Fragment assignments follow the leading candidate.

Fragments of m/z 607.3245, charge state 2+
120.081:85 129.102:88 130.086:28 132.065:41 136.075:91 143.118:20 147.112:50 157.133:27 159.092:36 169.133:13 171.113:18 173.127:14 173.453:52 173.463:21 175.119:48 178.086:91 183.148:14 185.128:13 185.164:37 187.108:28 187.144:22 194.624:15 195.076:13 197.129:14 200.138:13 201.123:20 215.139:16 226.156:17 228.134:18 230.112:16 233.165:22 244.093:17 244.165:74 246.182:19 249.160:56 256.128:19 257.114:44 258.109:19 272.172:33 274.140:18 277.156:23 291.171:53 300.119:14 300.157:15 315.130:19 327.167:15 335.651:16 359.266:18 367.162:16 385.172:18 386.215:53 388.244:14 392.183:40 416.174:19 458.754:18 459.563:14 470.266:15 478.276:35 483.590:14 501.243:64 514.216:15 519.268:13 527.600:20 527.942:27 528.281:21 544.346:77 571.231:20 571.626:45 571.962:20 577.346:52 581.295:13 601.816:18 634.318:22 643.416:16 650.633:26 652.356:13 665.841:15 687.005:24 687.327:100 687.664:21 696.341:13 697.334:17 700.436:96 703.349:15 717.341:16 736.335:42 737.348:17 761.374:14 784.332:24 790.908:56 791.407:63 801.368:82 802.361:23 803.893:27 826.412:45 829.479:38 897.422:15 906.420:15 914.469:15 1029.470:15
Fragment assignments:
147.112: y1 +K
246.182: y2 +V
359.266: y3 +L
544.346: y5 +GQ
643.416: y6 +V
700.436: y7 +G
829.479: y8 +E
257.114: b2 +[+27.9949]-LD
385.172: b3 +Q
514.216: b4 +E
571.231: b5 +G
129.102: y1-H2O
130.086: y1-NH3
470.266: y9-H2O(2+)
367.162: b3-H2O
What it could be:
#1 [+27.9949]-LDQEGVGQLVK 0.85
Modifications: formylation on the N-terminus; Theoretical neutral mass: 1212.6350 Da; Bonds covered: 8 of 10; Measured neutral mass: 1212.634 Da

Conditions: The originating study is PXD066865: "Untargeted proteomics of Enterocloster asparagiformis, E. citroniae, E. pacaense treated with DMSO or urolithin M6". Recorded for this sample: material: cell lysate; treatment: vehicle (DMSO); time: 4 h. Protease for the digest: trypsin. Analysis was carried out on Orbitrap Fusion.